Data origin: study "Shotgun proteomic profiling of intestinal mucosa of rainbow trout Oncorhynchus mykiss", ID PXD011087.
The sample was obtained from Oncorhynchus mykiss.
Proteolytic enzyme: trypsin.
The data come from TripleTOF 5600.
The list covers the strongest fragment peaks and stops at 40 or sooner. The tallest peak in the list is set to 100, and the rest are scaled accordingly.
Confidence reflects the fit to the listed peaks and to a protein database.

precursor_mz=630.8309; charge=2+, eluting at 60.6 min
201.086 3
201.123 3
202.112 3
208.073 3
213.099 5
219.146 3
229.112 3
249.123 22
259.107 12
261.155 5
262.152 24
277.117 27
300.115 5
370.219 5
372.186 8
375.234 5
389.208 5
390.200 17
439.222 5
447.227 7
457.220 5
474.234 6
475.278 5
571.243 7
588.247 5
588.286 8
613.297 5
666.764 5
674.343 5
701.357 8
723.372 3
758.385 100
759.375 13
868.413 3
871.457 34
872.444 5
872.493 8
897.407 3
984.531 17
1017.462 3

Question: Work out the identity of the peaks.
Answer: 262.152 = y2 | 474.234 = y4 | 701.357 = y6 | 758.385 = y7 | 871.457 = y8 | 984.531 = y9 | 277.117 = b2 | 390.200 = b3 | 571.243 = y5-NH3 | 259.107 = b2-H2O | 372.186 = b3-H2O | 249.123 = a2

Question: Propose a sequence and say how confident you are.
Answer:
1. EFLIGINPDSR, probability 99%

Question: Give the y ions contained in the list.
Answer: y2, y4, y6, y7, y8 and y9.

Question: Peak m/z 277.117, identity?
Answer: The signal at m/z 277.117 corresponds to b2, namely the first 2 residues (EF), charge 1+.

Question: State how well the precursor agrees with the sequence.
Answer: The calculated m/z equals 630.8328; accordingly, the error equals -3.0 ppm.